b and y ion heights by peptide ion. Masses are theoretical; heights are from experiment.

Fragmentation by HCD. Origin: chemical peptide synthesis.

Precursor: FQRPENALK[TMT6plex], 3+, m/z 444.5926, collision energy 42
[276.134,5] <b2>
[329.669,1] <b5^2>
[376.276,100] <y1>
[432.235,12] <b3>
[450.771,1] <y6^2>
[489.360,32] <y2>
[528.822,2] <y7^2>
[560.397,6] <y3>
[592.851,4] <y8^2>
[658.331,16] <b5>
[674.440,4] <y4>
[772.374,16] <b6>
[843.411,2] <b7>
[900.535,3] <y6>

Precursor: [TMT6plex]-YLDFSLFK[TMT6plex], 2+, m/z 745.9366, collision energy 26
[376.276,27] <y1>
[393.234,32] <b1>
[506.318,24] <b2>
[523.344,22] <y2>
[621.345,100] <b3>
[636.428,11] <y3>
[723.460,20] <y4>
[768.413,16] <b4>
[855.445,12] <b5>
[870.529,88] <y5>
[968.529,16] <b6>
[985.556,24] <y6>
[1098.640,29] <y7>
[1115.597,16] <b7>

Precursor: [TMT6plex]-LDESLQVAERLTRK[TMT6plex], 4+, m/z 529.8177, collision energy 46
[301.541,6] <y5^3>
[317.216,2] <y3^2>
[343.254,15] <b1>
[368.235,2] <y7^3>
[373.758,5] <y4^2>
[376.276,34] <y1>
[401.257,2] <y8^3>
[451.809,7] <y5^2>
[458.281,62] <b2>
[481.638,3] <y10^3>
[510.649,4] <y11^3>
[516.330,4] <y6^2>
[551.848,10] <y7^2>
[553.663,7] <y12^3>
[580.998,4] <b13^3>
[587.324,100] <b3>
[592.006,3] <y13^3>
[601.383,12] <y8^2>
[665.412,11] <y9^2>
[674.356,87] <b4>
[721.954,6] <y10^2>
[787.440,20] <b5>
[829.991,4] <y12^2>
[887.505,12] <y13^2>
[915.498,9] <b6>

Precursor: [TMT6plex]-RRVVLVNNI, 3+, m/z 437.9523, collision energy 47
[132.102,31] <y1>
[193.639,3] <b1^2>
[271.690,40] <b2^2>
[321.224,34] <b3^2>
[370.758,100] <b4^2>
[386.271,14] <b1>
[427.300,65] <b5^2>
[476.835,18] <b6^2>
[533.856,26] <b7^2>
[542.372,7] <b2>
[641.441,5] <b3>
[740.509,11] <b4>
[853.593,7] <b5>
[1066.705,2] <b7>

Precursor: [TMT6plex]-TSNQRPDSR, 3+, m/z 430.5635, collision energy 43
[175.119,18] <y1>
[237.619,3] <y4^2>
[262.151,100] <y2>
[331.218,11] <b1>
[377.178,6] <y3>
[408.730,5] <b5^2>
[418.250,14] <b2>
[474.231,25] <y4>
[514.770,12] <b7^2>
[532.293,9] <b3>
[660.351,6] <b4>

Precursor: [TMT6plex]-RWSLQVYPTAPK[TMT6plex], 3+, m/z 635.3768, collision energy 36
[237.168,11] <y2^2>
[272.686,2] <y3^2>
[330.195,2] <b3^2>
[371.737,10] <y5^2>
[376.276,17] <y1>
[386.271,3] <b1>
[386.737,3] <b4^2>
[450.766,83] <b5^2>
[453.268,2] <y6^2>
[473.328,100] <y2>
[500.301,49] <b6^2>
[544.366,28] <y3>
[581.832,36] <b7^2>
[630.359,5] <b8^2>
[645.413,22] <y4>
[659.383,3] <b3>
[666.890,2] <y10^2>
[680.882,6] <b9^2>
[716.401,2] <b10^2>
[742.466,65] <y5>
[772.467,5] <b4>
[900.525,27] <b5>
[905.529,8] <y6>
[999.594,25] <b6>
[1004.598,1] <y7>
[1162.657,16] <b7>
[1431.795,2] <b10>

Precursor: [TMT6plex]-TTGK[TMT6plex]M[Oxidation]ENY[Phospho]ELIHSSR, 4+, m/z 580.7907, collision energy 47
[175.119,47] <y1>
[243.625,47] <y4^2>
[262.151,16] <y2>
[300.167,3] <y5^2>
[331.218,17] <b1>
[349.183,83] <y3>
[423.776,67] <b4^2>
[432.266,8] <b2>
[486.242,100] <y4>
[489.287,10] <b3>
[497.294,12] <b5^2>
[561.815,14] <b6^2>
[599.326,38] <y5>
[618.837,20] <b7^2>
[712.410,20] <y6>
[740.351,4] <b8^2>
[804.873,3] <b9^2>
[841.453,8] <y7>

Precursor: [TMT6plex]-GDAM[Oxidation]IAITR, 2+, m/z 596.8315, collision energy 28
[175.119,100] <y1>
[276.167,9] <y2>
[402.219,91] <b2>
[460.288,11] <y4>
[620.291,25] <b4>
[733.375,12] <b5>
[791.444,33] <y7>
[804.412,29] <b6>
[917.496,25] <b7>
[1018.544,16] <b8>

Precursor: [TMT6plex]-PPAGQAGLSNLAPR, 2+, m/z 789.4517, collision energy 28
[175.119,33] <y1>
[272.172,58] <y2>
[327.223,24] <b1>
[343.209,25] <y3>
[456.293,13] <y4>
[495.313,38] <b3>
[552.334,13] <b4>
[570.336,7] <y5>
[657.368,13] <y6>
[680.393,34] <b5>
[751.430,31] <b6>
[770.452,7] <y7>
[808.451,27] <b7>
[827.473,25] <y8>
[898.510,28] <y9>
[921.536,23] <b8>
[1008.568,11] <b9>
[1026.569,14] <y10>
[1083.591,29] <y11>
[1122.610,23] <b10>
[1154.628,13] <y12>
[1235.695,26] <b11>
[1251.680,100] <y13>
[1306.732,44] <b12>